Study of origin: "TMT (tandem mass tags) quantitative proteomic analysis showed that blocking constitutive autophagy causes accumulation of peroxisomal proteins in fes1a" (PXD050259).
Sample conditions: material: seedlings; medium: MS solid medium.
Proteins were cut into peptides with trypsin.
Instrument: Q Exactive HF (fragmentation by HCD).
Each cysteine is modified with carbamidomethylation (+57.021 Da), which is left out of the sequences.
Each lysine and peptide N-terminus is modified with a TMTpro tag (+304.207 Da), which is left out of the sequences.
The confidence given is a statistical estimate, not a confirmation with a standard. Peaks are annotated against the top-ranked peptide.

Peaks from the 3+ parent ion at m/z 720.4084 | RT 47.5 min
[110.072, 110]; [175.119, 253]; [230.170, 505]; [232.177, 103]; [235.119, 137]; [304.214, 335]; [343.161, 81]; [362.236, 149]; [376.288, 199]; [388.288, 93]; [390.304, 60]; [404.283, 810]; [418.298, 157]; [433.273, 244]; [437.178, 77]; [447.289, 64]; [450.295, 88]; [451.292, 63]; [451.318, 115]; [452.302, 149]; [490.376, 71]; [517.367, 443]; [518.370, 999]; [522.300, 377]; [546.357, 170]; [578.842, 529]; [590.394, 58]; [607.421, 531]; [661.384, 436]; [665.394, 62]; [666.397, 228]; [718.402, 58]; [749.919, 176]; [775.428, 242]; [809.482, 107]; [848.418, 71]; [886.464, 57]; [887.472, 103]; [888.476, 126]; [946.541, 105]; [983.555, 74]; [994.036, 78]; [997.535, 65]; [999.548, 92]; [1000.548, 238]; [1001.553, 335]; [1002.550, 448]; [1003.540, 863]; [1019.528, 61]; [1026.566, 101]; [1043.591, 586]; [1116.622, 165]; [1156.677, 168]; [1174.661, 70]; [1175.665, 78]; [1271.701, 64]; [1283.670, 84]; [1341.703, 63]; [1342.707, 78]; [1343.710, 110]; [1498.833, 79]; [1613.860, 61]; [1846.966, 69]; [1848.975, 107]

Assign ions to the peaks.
{"175.119": "y1", "607.421": "y2", "304.214": "y2++", "809.482": "y4", "946.541": "y5", "1043.591": "y6", "522.300": "y6++", "1156.677": "y7", "578.842": "y7++", "1271.701": "y8", "1498.833": "y11", "749.919": "y11++", "1613.860": "y12", "362.236": "b1", "433.273": "b2", "546.357": "b3", "661.384": "b4", "718.402": "b5", "775.428": "b6", "1003.540": "b8", "1116.622": "b9", "590.394": "y2-NH3", "1026.566": "y6-NH3", "235.119": "int(PH)", "343.161": "int(LDGG)", "437.178": "int(PHSD)", "110.072": "immonium H"}

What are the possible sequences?
GALDGGLDIPHSDKR - 0.99

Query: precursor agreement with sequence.
The mass error is +1.9 ppm, as the calculated m/z is 720.4070.

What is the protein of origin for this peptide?
Large ribosomal subunit protein uL18z (RPL5A, Q8LBI1), residues 164 to 178 (shared; other genes: 5).